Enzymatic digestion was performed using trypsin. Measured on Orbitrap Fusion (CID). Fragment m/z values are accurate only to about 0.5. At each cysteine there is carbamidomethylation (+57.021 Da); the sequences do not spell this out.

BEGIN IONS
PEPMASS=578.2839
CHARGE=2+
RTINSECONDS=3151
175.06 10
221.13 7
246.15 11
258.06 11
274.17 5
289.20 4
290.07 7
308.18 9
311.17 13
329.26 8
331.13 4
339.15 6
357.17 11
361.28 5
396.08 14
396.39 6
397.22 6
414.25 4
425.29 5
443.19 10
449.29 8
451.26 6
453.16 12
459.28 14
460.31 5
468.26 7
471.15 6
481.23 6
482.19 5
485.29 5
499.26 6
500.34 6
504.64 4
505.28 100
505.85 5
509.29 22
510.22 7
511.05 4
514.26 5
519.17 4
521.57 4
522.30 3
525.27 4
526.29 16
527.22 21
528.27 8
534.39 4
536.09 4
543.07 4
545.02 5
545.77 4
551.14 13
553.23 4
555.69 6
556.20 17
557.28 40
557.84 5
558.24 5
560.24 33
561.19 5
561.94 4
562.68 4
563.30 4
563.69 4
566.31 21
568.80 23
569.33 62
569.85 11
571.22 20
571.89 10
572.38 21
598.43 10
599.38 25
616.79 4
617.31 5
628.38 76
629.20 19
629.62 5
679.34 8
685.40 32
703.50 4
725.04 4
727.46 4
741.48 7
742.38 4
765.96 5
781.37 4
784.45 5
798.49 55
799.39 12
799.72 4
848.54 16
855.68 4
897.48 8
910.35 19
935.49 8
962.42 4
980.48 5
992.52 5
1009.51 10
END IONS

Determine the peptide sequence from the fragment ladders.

The 2+ precursor at m/z 578.2839 corresponds to a neutral mass of 1154.553 Da.

We read the y series from the C-terminus, starting from water plus a proton (19.018):
y2 246.15: +227.13 = a gap that could be A + R, or K/Q + V, or L/I + N
y3 361.28: +115.13 = D
y5 557.28: +196.00 = a gap that could be P + V
y6 628.38: +71.10 = A
y7 685.40: +57.02 = G
y8 848.54: +163.14 = Y
y9 935.49: +86.95 = S
y10 992.52: +57.03 = G
Intact peptide (MH+) less the final y ion: 163.04 = Y

We read the b series from the N-terminus, starting from a proton (1.007):
b2 221.13: +220.12 = a gap that could be G + Y
b3 308.18: +87.05 = S
b4 471.15: +162.97 = Y
b ion 599.38: +128.23 = a gap that could be K/Q, or A + G
b ion 910.35: +310.97 = an unread stretch
b ion 1009.51: +99.16 = V
Last b ion to MH+ minus water: 128.04 = K/Q

Putting the steps together: YGSYGA[196.00 Da]DV(K/Q). This is not a full sequence.

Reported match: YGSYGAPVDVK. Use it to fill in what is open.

Gap 196.00 -> PV (196.121)
Its calculated mass is 1154.561 Da, and the precursor gives 1154.553.

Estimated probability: 0.99
Peak labels:
246.15	y2
361.28	y3
557.28	y5
628.38	y6
685.40	y7
848.54	y8
935.49	y9
992.52	y10
221.13	b2
308.18	b3
471.15	b4
599.38	b6
910.35	b9
1009.51	b10
290.07	b3-H2O
453.16	b4-H2O
443.19	a4 or y4-NH3
569.33	parent-H2O++
629.20	y6 M+1